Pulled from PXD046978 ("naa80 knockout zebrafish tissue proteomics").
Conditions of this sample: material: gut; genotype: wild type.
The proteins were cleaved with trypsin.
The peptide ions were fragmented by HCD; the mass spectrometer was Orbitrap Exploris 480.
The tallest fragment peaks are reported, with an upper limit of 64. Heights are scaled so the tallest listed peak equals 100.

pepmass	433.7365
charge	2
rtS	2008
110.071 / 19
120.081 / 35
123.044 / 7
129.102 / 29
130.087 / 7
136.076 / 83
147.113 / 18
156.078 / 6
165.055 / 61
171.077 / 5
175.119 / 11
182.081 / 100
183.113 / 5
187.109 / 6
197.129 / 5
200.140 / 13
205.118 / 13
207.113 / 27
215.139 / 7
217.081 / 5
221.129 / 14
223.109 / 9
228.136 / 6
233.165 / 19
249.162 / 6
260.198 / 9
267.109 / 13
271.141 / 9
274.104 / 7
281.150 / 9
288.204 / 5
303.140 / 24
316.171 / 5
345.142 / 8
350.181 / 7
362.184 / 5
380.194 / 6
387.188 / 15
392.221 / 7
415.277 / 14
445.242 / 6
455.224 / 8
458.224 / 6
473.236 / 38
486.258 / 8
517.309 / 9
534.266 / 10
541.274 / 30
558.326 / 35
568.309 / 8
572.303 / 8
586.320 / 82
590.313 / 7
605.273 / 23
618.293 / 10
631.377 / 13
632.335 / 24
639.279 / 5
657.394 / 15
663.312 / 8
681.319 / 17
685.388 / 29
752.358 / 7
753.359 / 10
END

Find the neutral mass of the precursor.
865.458 Da, found by subtracting 1.00728 from the m/z and multiplying the difference by 2.

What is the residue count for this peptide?
Length: 8 residues.

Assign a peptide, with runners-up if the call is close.
#1 KASGEIVY, good, 95%

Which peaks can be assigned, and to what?
- y1, 182.081
- imm(Y), 136.076
- b6, 586.320
- b5, 473.236
- a6, 558.326
- b7, 685.388
- internal SGEI, 387.188
- a7, 657.394
- b2, 200.140
- y2, 281.150
- b5-H2O, 455.224
- internal ASGE, 345.142
- b6-H2O, 568.309
- internal SGE, 274.104
- a5, 445.242
- b2-NH3, 183.113